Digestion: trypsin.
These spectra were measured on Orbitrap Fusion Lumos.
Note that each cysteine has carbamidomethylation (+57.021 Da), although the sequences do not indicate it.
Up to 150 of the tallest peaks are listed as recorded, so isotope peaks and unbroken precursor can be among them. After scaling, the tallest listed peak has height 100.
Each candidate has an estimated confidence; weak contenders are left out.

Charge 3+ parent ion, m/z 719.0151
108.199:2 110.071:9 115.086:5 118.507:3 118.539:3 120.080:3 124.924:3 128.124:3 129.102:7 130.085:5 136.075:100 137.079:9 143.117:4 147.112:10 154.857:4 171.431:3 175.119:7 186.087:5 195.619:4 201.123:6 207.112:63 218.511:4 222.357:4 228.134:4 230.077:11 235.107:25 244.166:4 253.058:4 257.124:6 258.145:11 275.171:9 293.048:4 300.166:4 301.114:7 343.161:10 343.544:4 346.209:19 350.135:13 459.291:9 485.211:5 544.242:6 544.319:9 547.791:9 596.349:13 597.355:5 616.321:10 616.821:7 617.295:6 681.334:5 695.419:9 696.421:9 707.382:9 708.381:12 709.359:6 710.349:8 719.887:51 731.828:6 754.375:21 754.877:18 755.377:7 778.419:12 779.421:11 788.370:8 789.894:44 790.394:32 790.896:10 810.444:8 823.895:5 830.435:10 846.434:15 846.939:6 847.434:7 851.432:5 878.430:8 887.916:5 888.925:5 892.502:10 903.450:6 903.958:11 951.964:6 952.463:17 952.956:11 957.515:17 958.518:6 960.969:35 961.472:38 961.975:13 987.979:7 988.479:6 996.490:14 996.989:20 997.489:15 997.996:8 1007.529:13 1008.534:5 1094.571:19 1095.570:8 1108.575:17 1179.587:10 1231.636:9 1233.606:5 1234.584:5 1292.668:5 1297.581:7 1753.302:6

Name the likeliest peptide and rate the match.
YADNLAFEHHFDVHLAQK (prob. 0.99)

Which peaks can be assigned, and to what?
110.071: H immonium
120.080: F immonium
129.102: y1-H2O
130.085: y1-NH3
136.075: Y immonium
137.079: Y immonium isotope
147.112: y1
207.112: a2
228.134: NL internal
230.077: DN internal
235.107: b2
258.145: y2-NH3
275.171: y2
301.114: ADN internal
343.161: DNL internal
346.209: y3
350.135: b3
459.291: y4
485.211: AFEH internal
547.791: y9++
596.349: y5
597.355: y5 isotope
616.321: y10++
616.821: y10++ isotope
695.419: y6
754.375: y12++
754.877: y12++ isotope
755.377: y12++ 2nd isotope
789.894: y13++
790.394: y13++ isotope
790.896: y13++ 2nd isotope
810.444: y7
846.434: y14++
846.939: y14++ isotope
847.434: y14++ 2nd isotope
903.450: y15++
903.958: y15++ isotope
951.964: y16-H2O++
952.463: y16-NH3++
952.956: y16-NH3++ isotope
957.515: y8
958.518: y8 isotope
960.969: y16++
961.472: y16++ isotope
961.975: y16++ 2nd isotope
987.979: y17-NH3++
988.479: y17-NH3++ isotope
996.490: y17++
996.989: y17++ isotope
997.489: y17++ 2nd isotope
997.996: y17++ 3rd isotope
1094.571: y9
1095.570: y9 isotope
1231.636: y10
Likely co-fragmented peptide: AAGGATDLAYIQGAR (2+), giving y1 175.119, b4 257.124, y5 544.319, y6 707.382, y7 778.419